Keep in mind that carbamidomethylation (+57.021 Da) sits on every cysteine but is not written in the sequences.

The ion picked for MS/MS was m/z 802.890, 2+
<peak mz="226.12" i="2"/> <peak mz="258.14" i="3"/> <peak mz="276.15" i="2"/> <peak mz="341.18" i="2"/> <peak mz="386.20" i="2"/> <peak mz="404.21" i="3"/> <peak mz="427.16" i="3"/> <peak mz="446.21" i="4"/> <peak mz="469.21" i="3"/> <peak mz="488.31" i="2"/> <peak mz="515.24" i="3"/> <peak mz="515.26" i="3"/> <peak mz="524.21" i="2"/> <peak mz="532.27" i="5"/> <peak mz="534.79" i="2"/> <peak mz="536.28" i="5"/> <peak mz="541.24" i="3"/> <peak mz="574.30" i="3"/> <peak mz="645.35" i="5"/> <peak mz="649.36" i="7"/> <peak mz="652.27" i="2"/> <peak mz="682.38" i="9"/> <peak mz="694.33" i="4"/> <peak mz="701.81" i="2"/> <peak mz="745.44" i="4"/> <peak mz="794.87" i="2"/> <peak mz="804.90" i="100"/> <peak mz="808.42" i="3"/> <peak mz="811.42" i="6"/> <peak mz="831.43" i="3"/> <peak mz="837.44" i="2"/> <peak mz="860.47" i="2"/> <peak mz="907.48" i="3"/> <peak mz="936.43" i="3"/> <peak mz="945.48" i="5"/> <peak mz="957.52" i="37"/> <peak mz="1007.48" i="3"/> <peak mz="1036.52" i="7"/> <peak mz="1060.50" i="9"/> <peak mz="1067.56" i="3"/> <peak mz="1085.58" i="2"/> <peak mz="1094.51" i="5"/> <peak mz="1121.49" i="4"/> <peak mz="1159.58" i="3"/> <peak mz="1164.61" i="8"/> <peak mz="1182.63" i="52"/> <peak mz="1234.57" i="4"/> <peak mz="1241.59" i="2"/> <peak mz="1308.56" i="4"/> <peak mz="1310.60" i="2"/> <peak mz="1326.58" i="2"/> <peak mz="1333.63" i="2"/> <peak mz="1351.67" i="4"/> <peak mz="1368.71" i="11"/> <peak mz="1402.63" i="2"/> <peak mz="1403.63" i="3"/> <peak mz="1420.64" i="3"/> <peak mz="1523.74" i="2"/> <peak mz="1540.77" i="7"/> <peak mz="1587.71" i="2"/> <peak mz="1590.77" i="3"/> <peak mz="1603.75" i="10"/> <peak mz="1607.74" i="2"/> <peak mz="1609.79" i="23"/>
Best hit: ALNM[+15.9949]VDNWLQEQK
Assignment confidence: probable, 90%
Other contenders: none in contention
Calculated monoisotopic mass: 1603.7664 Da
Share of listed intensity explained: 11%
Bonds covered: 8 of 12
Protein match: Sulfhydryl oxidase (LOC113107130, A0A6P6PYT6)
Residues: 360-372
Order not shown by the fragments: A1-L2, N3-M4, E11-K13
Peak identities: 404.21 (y3), 532.27 (y4), 645.35 (y5), 831.43 (y6), 945.48 (y7), 1060.50 (y8), 1159.58 (y9), 1420.64 (y11), 446.21 (b4), 258.14 (y2-17), 386.20 (y3-18), 1402.63 (y11-18), 1403.63 (y11-17)

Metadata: The peptides result from digestion with trypsin. Spectra were acquired on timsTOF Pro.